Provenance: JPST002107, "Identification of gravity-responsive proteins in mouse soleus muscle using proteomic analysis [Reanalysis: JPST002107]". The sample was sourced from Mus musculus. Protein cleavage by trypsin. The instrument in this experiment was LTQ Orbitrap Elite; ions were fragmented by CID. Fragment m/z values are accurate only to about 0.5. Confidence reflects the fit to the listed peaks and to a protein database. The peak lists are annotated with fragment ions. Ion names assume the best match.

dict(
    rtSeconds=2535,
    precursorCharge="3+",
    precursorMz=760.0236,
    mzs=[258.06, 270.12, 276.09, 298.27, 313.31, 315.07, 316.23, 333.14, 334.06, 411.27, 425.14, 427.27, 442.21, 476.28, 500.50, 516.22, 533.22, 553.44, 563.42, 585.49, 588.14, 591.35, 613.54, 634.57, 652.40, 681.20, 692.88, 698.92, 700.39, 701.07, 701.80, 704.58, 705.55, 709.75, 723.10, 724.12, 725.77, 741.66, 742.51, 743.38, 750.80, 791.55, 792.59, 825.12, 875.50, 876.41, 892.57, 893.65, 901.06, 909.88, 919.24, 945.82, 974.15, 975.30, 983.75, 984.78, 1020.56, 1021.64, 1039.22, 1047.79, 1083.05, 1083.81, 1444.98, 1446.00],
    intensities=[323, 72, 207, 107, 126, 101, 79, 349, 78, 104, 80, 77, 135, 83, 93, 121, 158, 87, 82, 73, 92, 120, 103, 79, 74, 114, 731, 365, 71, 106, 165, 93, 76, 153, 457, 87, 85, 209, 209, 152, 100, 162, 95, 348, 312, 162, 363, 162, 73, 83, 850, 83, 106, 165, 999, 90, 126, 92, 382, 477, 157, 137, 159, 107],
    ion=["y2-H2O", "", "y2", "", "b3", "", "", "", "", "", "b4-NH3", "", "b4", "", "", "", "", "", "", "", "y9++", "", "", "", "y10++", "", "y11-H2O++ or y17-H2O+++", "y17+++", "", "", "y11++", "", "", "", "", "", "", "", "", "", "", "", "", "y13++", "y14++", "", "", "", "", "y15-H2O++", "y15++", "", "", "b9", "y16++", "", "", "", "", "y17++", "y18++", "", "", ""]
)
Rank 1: LAQESTMDVENDK[Carbamidomethyl]QQLDEK (low, 45%); alternatively LAQESTMDVENDKQQLDE[Carbamidomethyl]K (very low, 10%); alternatively LAQESTMDVEND[Carbamidomethyl]KQQLDEK (very low, 5%); alternatively LAQESTMDVE[Carbamidomethyl]NDKQQLDEK (very low, 5%)
Positional isomers that this scan does not fully resolve.
Measured neutral mass: 2277.049 Da